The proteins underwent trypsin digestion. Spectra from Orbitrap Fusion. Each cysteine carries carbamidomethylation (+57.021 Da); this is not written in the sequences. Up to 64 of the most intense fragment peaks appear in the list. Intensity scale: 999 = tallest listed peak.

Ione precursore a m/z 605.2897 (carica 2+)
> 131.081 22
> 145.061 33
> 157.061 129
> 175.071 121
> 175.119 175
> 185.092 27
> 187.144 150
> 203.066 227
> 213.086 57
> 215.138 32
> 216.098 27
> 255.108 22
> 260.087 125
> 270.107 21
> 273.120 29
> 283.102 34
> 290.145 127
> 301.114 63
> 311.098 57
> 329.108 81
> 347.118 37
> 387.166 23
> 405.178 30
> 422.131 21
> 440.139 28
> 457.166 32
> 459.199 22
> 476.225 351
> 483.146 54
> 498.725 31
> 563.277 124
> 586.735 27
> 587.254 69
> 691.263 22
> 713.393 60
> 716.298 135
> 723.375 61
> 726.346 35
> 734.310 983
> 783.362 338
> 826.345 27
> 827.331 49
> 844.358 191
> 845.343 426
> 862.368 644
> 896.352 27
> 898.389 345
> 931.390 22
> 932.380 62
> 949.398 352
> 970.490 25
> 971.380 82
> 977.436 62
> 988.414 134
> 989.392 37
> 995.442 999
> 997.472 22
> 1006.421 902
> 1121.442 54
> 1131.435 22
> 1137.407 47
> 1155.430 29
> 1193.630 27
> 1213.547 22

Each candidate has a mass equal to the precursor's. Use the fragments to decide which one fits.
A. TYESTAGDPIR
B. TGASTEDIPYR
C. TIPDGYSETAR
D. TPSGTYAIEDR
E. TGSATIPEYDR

(C)
b and y ions matched in the spectrum: 1 for A, 1 for B, 7 for C, 2 for D and 2 for E.

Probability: 99%
Peaks accounted for: {"y1 +R": 175.12, "y5": 563.28, "y6 +Y": 726.35, "y7 +G": 783.36, "y8 +D": 898.39, "y9 +P": 995.44, "b2 +TI": 215.14, "y9-H2O": 977.44, "a2": 187.14, "internal PDG": 270.11}